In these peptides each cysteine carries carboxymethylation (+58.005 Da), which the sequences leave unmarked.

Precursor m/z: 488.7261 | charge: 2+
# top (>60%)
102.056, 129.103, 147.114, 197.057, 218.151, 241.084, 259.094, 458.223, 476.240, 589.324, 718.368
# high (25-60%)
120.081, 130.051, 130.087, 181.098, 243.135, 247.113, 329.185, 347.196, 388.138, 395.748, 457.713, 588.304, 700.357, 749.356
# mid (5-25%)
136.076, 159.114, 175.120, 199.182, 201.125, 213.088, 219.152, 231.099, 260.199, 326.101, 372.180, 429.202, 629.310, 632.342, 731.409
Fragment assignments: 147.11 = y1 +K, 218.15 = y2 +A, 347.20 = y3 +E, 476.24 = y4 +E, 589.32 = y5 +L, 718.37 = y6 +E, 130.05 = b1 +[+27.9949]-T, 259.09 = b2 +E, 388.14 = b3 +E, 129.10 = y1-H2O, 130.09 = y1-NH3, 201.13 = y2-NH3, 329.19 = y3-H2O, 700.36 = y6-H2O, 241.08 = b2-H2O, 102.06 = a1, 231.10 = a2, 243.14 = internal EL, 372.18 = internal EEL
Candidate: [+27.9949]-TEELEEAK (high)
Mods: formylation on the N-terminus
Elemental formula: C40H65N9O19
Monoisotopic mass: 975.4397 Da
Bond coverage: 7 of 7
Measured neutral mass: 975.438 Da
Stretches of unproven order: none

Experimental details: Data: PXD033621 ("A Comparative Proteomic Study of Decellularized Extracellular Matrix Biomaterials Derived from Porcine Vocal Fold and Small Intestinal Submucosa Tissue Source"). Sample origin: Sus scrofa. The sample: material: vocal fold; treatment: decellularized. Digest: trypsin. Measurements were performed with Orbitrap Fusion as the instrument.